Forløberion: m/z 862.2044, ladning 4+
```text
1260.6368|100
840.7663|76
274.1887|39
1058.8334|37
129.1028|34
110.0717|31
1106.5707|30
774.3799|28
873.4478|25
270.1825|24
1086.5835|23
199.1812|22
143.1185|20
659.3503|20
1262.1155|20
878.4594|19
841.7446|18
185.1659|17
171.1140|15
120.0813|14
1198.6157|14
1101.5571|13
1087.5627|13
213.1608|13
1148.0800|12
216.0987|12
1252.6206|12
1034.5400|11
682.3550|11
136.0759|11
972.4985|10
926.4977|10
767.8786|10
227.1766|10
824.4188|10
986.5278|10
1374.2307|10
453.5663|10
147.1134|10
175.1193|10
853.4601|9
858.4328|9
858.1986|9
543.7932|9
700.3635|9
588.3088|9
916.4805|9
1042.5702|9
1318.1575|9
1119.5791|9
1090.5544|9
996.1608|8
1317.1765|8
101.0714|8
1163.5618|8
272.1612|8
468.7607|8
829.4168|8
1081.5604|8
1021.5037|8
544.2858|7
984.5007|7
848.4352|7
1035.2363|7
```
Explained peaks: 1260.64 [y(22)++] | 840.77 [y(22)+++] | 110.07 [immonium H] | 774.38 [y(7)+] | 873.45 [y(8)+] | 270.18 [internal GVI] | 199.18 [internal II-CO] | 143.12 [a(2)+] | 659.35 [y(6)+] | 878.46 [y(23)+++] | 185.17 [internal VI-CO] | 171.11 [b(2)+] | 1101.56 [y(10)+] | 213.16 [internal VI] | 1148.08 [y(20)++] | 216.10 [internal SQ] | 682.36 [b(8)-H2O+] | 926.50 [y(16)++] | 227.18 [internal II] | 986.53 [y(9)+] | 175.12 [y(1)+] | 700.36 [b(8)+] | 588.31 [y(5)+] | 1090.55 [y(19)++] | 1317.18 [y(23)++] | 101.07 [immonium Q] | 272.16 [b(3)+] | 1081.56 [y(19)-H2O++]
First choice: GLTGSQGVIIPQDNVDHLMLKQDIVDAVEQGR, fairly confident, 90%
Elemental formula: C147H245N43O50S
Share of listed intensity explained: 54%
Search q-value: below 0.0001
Protein match: endopeptidase La (DVU_1893, Q72AU7)
Protein positions: 717-748
Protein's organism: Nitratidesulfovibrio vulgaris

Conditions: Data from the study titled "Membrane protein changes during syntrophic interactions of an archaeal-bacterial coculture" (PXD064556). The study's record names Nitratidesulfovibrio vulgaris str. Hildenborough and Methanococcus maripaludis S2. Sample details: material: whole cells; medium: CCMA medium, anaerobic, 37 °C; time: stationary phase. Digested with trypsin. Fragmentation was carried out by HCD, with Orbitrap Exploris 480 as the instrument.